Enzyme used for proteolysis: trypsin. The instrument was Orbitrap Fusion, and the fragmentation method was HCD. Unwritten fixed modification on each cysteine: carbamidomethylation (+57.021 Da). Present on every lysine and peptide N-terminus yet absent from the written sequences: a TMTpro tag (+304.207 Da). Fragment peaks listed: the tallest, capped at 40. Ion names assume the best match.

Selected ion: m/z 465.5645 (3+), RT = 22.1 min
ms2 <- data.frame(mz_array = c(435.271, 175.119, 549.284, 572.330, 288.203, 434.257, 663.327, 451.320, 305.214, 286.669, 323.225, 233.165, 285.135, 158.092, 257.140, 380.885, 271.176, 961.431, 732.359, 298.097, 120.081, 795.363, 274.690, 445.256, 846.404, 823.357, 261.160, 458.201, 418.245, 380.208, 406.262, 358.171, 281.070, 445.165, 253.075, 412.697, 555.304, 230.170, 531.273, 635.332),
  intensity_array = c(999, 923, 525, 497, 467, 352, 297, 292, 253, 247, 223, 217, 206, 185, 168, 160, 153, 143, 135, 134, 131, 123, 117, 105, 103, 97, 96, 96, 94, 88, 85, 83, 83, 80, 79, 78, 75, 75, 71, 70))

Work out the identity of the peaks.
175.119 → y1 +R
288.203 → y2 +L
435.271 → y3 +F
572.330 → y4 +H
286.669 → y4^2
732.359 → y5 +C
846.404 → y6 +N
961.431 → y7 +D
434.257 → b1 +E
549.284 → b2 +D
663.327 → b3 +N
823.357 → b4 +C
158.092 → y1-17
271.176 → y2-17
418.245 → y3-17
555.304 → y4-17
358.171 → y5-17^2
531.273 → b2-18
406.262 → a1
635.332 → a3
795.363 → a4
233.165 → FL-28 internal
257.140 → HF-28 internal
261.160 → FL internal
285.135 → HF internal
298.097 → CH internal
445.165 → CHF internal
120.081 → immonium F
305.214 → intact tag

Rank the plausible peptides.
- EDNCHFLR | very strong, 99%

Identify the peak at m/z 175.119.
m/z: 175.119 | Ion: y1 | Description: the last residue (R), charge 1+

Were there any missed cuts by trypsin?
No missed cleavages.

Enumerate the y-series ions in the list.
y1, y2, y3, y4, y5, y6 and y7.